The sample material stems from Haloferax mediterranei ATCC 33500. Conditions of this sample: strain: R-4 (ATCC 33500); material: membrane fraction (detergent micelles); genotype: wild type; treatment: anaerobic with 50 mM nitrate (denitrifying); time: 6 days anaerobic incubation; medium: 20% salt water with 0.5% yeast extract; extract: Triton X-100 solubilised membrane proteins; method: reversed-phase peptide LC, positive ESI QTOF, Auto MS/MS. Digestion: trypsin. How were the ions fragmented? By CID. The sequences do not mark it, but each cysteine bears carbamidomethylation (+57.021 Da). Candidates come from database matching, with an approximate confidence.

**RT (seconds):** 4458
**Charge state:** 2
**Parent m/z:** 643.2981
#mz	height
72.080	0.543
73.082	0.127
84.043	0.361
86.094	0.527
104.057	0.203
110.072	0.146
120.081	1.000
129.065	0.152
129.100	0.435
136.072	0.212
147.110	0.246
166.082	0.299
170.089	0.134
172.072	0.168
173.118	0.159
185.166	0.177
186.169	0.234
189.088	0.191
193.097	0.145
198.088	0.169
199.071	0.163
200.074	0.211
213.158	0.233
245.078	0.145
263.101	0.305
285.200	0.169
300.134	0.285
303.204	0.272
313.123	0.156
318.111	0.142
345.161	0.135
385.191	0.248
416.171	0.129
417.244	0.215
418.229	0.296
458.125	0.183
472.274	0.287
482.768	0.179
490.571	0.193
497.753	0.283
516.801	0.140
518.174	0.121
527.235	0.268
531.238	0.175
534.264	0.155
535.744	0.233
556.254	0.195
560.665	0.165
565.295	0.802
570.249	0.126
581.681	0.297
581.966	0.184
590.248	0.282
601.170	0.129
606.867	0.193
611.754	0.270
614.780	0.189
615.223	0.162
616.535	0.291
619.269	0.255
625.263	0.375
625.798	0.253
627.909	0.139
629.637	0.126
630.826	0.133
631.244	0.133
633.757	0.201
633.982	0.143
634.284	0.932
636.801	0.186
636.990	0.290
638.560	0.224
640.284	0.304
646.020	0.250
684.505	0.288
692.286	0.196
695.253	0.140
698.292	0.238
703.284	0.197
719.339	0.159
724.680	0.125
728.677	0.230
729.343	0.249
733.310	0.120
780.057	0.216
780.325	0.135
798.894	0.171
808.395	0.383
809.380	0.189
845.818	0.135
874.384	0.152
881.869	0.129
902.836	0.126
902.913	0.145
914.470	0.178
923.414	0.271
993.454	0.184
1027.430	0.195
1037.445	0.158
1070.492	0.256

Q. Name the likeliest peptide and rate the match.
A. QSFDGWFDGVK
Chance of being right: 99%
Other candidates: none found

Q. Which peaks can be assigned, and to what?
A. 72.08 is immonium V, 84.04 is immonium Q-NH3, 120.08 is immonium F, 129.10 is y1-H2O, 198.09 is b2-H2O, 199.07 is b2-NH3, 303.20 is y3, 345.16 is b3-H2O, 418.23 is y4, 527.24 is y9-NH3++, 535.74 is y9++, 565.30 is y5, 634.28 is prec-H2O++, 703.28 is b6-H2O, 808.40 is y7, 923.41 is y8, 1070.49 is y9

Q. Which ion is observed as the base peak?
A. Ion: immonium F. m/z: 120.081. Corresponds to the immonium ion of phenylalanine.